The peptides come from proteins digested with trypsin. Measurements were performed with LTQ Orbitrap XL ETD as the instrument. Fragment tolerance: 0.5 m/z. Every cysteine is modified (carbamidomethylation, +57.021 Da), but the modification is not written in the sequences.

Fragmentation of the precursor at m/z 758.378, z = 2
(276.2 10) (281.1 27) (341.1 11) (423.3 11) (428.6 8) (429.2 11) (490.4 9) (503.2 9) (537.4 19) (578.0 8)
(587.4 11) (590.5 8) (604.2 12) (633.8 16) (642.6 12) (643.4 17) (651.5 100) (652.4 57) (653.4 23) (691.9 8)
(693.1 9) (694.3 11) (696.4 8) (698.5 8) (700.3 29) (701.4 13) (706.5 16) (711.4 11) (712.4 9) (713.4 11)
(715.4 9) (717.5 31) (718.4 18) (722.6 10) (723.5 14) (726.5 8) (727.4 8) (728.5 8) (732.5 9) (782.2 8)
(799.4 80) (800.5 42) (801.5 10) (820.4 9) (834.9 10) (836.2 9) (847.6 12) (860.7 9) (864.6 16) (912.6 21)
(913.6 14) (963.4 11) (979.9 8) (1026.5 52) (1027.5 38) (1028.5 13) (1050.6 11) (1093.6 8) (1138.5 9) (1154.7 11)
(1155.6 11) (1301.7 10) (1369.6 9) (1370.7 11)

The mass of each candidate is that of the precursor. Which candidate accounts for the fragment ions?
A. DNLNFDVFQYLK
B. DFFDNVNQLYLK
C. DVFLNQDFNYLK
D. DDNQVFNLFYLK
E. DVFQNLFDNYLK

E - DVFQNLFDNYLK. Per candidate, the matched b and y ions number 8 for A, 4 for B, 11 for C, 4 for D and 17 for E.

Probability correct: 99%
Peak identities: 423.3 y3 +YLK; 537.4 y4 +N; 799.4 y6 +FD; 912.6 y7 +L; 1026.5 y8 +N; 1154.7 y9 +Q; 578.0 y9++; 1301.7 y10 +F; 651.5 y10++; 490.4 b4; 604.2 b5 +N; 717.5 b6 +L; 864.6 b7 +F; 1093.6 b9 +DN; 1369.6 b11 +YL; 700.3 b6-NH3; 701.4 b6-NH3 M+1; 718.4 b6 M+1; 800.5 y6 M+1; 913.6 y7 M+1; 1027.5 y8 M+1